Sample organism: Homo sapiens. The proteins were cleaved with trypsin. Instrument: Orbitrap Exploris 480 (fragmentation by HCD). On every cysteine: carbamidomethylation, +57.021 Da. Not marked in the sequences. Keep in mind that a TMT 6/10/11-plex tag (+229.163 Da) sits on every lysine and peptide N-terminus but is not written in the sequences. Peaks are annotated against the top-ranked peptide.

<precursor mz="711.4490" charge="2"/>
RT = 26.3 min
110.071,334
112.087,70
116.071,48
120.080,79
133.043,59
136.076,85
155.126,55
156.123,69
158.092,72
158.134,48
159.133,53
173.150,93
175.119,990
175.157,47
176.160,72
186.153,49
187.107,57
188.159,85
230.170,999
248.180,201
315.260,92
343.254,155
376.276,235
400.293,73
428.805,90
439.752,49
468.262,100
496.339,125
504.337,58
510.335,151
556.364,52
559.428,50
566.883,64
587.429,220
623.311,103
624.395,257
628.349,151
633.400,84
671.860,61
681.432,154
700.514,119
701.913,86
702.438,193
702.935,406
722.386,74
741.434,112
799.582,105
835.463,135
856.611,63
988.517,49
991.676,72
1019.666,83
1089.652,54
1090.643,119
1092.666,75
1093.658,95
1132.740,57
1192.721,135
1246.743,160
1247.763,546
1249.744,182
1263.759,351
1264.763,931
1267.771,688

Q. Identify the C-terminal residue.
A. Residue: arginine (R).

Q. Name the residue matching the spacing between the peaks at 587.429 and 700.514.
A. The gap amounts to 113.085; the matching residue is leucine or isoleucine (L/I) at residue mass 113.084.

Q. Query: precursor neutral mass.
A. 1420.883 Da, where the mass equals 2 times (m/z − 1.00728).

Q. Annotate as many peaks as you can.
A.
- y1 +R, 175.119
- y5, 623.311
- y6 +V, 722.386
- y7 +L, 835.463
- b1 +K, 587.429
- b2 +L, 700.514
- b3 +V, 799.582
- b4 +G, 856.611
- b4^2+, 428.805
- b5 +Y, 1019.666
- b5^2+, 510.335
- b6 +L, 1132.740
- b6^2+, 566.883
- b7 +D, 1247.763
- b7^2+, 624.395
- y1-17, 158.092
- a1, 559.428
- a5, 991.676
- precursor-18^2+, 702.438
- precursor-17^2+, 702.935
- Imm-R-17, 112.087
- Imm-Y, 136.076
- whole tag, 230.170

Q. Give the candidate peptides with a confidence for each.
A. KLVGYLDR [99%]

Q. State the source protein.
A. Prosaposin (PSAP, P07602), residues 414 to 421.